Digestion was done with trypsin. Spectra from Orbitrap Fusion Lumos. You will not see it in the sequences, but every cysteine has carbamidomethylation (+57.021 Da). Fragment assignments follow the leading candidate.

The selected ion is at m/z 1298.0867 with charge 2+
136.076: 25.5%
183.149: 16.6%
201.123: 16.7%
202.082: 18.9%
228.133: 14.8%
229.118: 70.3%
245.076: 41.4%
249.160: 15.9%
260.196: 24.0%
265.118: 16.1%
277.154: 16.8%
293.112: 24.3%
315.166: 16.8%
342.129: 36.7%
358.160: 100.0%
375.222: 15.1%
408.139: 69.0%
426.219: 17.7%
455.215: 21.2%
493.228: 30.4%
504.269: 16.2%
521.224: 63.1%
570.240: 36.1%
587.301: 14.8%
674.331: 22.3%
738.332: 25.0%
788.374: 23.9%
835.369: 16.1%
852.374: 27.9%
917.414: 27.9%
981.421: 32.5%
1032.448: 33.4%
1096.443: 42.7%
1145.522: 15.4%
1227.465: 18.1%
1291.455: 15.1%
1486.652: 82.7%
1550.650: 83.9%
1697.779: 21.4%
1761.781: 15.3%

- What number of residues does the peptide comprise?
  22 amino acid residues.

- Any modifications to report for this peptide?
  Yes: oxidation on M18.

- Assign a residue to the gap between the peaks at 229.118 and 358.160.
  Peak-to-peak difference 129.042; matches glutamate (E), residue mass 129.043.

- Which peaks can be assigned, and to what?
  136.076 immonium Y; 201.123 a2; 202.082 int NS; 228.133 int LN; 229.118 b2; 245.076 int DE; 249.160 int YL-28; 260.196 y2; 265.118 int EY-28; 277.154 int YL; 293.112 int EY; 315.166 int LNS; 342.129 int PDE; 358.160 b3; 375.222 y3; 408.139 int DEY; 455.215 int LPDE; 493.228 a4; 504.269 y4; 521.224 b4; 570.240 int PDEID; 587.301 y5-64; 674.331 y6-64; 738.332 y6; 788.374 y7-64; 852.374 y7; 917.414 y8-64; 981.421 y8; 1032.448 y9-64; 1096.443 y9; 1145.522 y10-64; 1486.652 y13-64; 1550.650 y13

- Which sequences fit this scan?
  LDEYLNSPLPDEIDENSM(+15.99)EDIK - near certain